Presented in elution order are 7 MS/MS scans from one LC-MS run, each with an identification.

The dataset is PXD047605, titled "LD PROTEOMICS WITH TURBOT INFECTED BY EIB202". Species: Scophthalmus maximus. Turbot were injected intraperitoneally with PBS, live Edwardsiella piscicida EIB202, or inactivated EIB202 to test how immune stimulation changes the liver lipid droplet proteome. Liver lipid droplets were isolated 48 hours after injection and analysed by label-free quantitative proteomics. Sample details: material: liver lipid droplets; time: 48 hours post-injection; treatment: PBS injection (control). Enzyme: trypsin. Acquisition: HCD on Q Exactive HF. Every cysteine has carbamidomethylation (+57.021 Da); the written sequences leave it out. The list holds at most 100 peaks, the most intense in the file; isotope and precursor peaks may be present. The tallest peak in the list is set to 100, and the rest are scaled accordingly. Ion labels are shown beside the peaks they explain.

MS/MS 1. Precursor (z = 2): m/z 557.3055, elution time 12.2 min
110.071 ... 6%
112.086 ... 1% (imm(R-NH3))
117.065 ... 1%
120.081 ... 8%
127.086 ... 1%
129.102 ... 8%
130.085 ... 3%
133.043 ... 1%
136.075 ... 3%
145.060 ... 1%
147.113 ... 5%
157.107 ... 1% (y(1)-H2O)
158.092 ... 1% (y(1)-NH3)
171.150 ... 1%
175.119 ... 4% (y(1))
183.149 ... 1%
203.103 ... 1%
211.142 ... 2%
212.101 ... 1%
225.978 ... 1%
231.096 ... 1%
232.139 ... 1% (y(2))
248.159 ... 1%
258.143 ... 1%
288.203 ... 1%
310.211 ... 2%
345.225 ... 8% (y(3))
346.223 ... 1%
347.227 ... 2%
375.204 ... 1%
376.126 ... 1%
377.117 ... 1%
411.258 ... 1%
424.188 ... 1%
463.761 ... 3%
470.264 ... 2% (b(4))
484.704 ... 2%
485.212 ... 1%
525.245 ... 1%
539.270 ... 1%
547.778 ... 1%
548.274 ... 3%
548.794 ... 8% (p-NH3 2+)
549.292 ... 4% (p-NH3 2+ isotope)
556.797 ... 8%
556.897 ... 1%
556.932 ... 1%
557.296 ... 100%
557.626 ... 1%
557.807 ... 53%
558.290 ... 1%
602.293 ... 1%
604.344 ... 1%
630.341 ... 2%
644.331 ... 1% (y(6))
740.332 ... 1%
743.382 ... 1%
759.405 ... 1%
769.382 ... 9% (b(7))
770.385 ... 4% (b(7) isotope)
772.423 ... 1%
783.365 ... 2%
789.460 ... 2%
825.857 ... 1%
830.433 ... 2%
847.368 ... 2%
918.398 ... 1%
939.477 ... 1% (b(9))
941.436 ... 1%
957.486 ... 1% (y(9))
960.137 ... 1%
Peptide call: REALPSDLGR, probability 99%

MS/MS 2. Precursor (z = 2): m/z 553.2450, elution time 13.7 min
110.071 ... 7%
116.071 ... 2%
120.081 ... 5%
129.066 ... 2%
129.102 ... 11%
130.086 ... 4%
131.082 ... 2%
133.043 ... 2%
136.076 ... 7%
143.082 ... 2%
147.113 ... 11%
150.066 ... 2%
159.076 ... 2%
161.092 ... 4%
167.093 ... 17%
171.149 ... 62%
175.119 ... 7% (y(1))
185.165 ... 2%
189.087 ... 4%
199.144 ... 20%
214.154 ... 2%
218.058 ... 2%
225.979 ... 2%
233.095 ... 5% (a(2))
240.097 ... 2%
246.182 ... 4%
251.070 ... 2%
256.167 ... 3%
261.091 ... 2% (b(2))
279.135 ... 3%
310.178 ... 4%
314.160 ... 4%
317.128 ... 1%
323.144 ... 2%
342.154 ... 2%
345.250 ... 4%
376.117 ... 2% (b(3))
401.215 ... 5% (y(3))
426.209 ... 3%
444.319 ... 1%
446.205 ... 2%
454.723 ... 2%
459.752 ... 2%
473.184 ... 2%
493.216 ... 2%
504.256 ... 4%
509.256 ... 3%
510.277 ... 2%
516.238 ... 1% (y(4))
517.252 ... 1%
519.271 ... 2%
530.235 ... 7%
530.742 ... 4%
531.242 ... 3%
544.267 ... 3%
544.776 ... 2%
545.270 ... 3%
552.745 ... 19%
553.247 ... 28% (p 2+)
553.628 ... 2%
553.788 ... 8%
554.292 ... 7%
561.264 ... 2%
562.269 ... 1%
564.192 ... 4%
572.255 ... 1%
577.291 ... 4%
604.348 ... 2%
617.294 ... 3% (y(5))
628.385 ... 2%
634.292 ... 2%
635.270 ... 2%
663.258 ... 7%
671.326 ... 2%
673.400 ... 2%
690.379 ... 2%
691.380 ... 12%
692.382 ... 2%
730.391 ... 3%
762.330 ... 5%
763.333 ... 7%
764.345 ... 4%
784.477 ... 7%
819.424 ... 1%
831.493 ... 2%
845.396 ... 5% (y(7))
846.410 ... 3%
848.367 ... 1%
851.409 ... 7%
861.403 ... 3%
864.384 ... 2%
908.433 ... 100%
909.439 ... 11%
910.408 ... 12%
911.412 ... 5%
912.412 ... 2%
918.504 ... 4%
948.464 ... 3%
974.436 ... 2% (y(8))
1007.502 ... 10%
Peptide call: MEDLTDPER, probability 90%
Apparently also in the isolation window: VVGCSCVVVK/2 at m/z 553.79, with y(1) 147.113, b(2) 199.144, y(2) 246.182, b(3) 256.167, y(3) 345.250, y(4) 444.319, y(5) 604.348, b(6) 663.258, y(6) 691.380, b(7) 762.330, y(7) 851.409, y(8) 908.433, y(9) 1007.502

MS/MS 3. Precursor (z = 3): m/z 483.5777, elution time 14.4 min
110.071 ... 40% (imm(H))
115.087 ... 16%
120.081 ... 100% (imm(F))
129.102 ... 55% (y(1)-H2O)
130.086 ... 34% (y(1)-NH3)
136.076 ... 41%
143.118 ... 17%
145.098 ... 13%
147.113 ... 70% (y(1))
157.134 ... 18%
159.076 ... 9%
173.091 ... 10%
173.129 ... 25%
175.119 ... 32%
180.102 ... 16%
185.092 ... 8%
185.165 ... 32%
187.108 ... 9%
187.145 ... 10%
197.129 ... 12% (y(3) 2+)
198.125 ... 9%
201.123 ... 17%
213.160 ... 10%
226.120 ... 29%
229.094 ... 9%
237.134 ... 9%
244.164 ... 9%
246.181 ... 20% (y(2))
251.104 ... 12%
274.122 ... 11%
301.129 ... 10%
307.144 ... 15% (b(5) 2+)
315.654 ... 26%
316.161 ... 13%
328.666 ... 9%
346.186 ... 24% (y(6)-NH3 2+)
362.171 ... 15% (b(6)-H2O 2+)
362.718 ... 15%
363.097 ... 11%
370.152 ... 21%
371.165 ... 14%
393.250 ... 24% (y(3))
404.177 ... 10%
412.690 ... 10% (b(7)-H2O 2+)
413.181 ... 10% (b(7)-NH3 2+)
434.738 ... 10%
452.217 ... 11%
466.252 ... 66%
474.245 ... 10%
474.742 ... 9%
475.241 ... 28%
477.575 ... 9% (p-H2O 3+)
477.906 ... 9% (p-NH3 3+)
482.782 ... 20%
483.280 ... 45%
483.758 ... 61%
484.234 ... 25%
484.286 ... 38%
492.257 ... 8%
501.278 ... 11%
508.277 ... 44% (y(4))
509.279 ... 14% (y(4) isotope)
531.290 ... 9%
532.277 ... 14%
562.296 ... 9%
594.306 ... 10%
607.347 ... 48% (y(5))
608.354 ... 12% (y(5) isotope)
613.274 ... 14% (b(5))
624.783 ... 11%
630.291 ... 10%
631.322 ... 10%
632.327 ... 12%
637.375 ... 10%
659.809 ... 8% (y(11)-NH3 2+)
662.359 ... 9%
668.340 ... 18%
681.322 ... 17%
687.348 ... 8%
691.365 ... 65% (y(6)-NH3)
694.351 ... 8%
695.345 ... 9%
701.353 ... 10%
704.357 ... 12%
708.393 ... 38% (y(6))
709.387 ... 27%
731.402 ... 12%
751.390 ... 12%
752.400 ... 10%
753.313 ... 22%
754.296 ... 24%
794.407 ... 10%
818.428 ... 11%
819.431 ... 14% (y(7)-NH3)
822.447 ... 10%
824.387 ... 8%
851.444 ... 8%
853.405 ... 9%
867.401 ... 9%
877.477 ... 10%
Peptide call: LM[+15.9949]HTNQTVDFVK, probability 99%

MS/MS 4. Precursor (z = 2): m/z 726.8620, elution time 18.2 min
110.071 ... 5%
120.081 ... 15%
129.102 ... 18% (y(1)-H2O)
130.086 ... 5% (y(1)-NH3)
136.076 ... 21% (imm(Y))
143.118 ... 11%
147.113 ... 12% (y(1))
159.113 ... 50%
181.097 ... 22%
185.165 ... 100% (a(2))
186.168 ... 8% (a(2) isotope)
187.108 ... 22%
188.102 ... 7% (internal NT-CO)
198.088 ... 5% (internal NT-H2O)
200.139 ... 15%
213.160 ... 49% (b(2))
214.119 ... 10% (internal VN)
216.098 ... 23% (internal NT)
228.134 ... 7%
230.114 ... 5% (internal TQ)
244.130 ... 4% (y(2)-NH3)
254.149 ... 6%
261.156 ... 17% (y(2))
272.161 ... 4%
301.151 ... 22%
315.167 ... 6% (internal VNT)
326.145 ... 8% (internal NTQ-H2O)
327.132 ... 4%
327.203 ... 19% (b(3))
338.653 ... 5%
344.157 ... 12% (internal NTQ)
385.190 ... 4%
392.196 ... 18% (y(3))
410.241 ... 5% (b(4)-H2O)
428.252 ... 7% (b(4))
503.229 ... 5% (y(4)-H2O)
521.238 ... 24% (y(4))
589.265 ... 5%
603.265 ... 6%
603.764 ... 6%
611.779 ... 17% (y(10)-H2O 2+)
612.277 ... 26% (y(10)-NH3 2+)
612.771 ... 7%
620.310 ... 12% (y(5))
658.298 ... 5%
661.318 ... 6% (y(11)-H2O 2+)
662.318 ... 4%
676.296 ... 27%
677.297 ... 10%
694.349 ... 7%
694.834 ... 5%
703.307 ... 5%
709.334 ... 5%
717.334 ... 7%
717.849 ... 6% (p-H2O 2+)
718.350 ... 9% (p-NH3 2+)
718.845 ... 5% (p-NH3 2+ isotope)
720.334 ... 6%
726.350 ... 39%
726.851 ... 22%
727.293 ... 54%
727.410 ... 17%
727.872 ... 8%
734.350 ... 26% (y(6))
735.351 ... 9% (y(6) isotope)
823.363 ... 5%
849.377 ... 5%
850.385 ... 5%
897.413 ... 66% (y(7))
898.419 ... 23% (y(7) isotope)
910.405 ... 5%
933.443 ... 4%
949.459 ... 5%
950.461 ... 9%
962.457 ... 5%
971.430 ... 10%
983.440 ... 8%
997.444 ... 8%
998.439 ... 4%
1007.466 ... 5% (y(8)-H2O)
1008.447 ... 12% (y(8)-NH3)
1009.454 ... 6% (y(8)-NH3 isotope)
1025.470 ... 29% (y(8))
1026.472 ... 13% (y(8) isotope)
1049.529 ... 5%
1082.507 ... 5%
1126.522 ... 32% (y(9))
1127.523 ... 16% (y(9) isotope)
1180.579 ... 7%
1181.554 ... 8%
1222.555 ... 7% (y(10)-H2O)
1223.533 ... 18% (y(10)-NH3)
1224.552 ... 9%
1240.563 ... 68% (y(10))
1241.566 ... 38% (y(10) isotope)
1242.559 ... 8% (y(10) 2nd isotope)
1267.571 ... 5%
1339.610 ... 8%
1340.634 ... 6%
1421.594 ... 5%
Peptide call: IVNTQYNVEMNK, probability 99%

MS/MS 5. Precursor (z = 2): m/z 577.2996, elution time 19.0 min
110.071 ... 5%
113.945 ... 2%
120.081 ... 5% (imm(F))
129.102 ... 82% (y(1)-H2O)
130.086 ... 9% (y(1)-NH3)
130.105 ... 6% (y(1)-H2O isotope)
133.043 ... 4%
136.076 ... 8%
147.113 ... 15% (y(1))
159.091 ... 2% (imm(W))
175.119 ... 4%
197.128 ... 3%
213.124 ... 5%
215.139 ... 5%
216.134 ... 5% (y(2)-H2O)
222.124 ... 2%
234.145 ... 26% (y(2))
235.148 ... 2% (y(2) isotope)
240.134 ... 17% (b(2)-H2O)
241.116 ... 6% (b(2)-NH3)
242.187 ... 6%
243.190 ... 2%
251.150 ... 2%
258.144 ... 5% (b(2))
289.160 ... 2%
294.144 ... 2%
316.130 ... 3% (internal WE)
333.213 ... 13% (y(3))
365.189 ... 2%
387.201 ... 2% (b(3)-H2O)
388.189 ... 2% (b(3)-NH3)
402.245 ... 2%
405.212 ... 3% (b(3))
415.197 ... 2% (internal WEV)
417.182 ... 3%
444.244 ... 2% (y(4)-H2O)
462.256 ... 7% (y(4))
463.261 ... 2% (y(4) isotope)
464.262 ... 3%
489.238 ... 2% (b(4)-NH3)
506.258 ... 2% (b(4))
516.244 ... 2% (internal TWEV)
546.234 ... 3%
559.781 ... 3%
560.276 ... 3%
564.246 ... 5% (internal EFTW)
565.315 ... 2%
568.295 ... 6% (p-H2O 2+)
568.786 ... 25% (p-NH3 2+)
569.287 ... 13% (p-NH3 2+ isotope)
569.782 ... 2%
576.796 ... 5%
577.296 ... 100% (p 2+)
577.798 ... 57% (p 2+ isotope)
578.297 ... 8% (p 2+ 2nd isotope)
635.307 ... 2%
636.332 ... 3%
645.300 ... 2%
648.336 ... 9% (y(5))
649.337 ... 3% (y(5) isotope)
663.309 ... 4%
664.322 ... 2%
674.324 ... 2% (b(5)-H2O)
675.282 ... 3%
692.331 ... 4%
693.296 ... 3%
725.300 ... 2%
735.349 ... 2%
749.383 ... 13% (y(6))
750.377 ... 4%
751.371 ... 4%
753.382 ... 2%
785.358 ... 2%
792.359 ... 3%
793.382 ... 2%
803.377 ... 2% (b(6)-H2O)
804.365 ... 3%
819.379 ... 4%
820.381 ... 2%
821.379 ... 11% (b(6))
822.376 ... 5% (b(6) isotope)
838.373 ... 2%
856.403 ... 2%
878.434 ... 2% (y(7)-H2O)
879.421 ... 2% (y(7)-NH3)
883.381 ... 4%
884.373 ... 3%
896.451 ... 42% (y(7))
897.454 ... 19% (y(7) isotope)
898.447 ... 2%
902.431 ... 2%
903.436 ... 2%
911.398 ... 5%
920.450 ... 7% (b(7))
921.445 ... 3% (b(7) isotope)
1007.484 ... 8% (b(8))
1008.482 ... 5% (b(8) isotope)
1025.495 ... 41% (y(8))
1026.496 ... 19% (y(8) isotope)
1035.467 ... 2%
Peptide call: KEFTWEVSK, probability 99%

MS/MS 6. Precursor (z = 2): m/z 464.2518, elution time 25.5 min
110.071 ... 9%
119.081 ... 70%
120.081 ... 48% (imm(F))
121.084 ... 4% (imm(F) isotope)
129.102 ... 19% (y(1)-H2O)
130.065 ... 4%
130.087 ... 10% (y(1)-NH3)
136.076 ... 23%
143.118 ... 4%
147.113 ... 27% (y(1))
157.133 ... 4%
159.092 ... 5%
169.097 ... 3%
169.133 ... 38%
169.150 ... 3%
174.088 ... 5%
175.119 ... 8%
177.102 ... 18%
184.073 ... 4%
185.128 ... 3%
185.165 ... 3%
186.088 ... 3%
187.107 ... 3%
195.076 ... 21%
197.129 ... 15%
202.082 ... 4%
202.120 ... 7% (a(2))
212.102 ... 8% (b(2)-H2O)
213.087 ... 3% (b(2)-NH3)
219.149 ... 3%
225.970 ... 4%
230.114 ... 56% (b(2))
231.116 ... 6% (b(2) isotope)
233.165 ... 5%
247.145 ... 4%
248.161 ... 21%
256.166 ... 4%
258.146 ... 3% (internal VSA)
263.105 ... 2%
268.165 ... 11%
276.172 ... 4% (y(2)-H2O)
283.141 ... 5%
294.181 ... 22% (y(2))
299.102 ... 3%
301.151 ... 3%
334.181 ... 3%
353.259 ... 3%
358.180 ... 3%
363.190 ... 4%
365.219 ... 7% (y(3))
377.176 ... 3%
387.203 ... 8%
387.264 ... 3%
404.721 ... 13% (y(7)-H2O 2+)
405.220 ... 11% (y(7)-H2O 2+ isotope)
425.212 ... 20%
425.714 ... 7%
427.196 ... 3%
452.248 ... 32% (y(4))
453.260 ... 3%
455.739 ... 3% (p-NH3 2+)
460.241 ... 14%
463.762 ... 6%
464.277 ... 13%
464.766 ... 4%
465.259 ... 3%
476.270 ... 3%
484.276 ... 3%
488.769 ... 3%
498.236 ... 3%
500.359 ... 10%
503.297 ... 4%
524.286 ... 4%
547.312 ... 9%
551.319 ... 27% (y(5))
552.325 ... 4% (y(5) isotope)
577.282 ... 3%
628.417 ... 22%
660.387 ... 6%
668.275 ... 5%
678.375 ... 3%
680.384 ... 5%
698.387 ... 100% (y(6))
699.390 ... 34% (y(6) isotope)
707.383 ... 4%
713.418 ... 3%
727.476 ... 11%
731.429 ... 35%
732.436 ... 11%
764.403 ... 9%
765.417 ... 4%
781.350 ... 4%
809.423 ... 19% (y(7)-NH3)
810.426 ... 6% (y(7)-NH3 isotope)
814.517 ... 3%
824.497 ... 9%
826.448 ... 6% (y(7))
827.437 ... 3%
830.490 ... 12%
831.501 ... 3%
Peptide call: TQFVSAFK, probability 99%

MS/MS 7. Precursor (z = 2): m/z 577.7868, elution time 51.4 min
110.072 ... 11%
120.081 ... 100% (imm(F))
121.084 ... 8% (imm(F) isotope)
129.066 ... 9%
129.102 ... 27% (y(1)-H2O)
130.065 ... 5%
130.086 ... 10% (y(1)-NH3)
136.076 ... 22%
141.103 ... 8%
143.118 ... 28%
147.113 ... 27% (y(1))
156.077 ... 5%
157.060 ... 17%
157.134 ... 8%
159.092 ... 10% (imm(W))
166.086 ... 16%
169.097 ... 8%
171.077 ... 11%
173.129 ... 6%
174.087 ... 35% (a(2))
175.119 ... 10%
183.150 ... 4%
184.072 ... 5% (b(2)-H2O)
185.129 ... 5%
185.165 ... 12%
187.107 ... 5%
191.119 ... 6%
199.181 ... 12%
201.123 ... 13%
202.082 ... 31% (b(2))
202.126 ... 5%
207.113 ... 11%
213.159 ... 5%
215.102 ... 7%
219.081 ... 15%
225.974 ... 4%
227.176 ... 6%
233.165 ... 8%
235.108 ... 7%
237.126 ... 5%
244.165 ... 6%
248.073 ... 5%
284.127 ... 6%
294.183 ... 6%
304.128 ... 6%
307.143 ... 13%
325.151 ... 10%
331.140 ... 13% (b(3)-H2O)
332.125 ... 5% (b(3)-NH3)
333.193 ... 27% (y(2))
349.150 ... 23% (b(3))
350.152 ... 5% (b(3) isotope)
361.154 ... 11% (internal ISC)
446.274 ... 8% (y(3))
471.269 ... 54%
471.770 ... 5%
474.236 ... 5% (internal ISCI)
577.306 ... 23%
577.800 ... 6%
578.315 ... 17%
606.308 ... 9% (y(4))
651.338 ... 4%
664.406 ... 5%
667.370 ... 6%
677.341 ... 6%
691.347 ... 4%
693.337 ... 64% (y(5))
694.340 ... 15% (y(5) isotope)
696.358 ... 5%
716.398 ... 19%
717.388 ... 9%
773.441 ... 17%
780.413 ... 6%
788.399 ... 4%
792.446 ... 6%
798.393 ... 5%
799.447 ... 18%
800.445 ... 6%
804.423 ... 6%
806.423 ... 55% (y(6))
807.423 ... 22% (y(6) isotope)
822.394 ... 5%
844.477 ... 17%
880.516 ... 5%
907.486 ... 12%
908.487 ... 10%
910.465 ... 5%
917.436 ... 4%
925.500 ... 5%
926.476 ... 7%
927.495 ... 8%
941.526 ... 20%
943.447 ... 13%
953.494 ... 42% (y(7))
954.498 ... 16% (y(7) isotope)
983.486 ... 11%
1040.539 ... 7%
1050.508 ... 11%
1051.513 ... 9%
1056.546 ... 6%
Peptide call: NSFISCIWK, probability 99%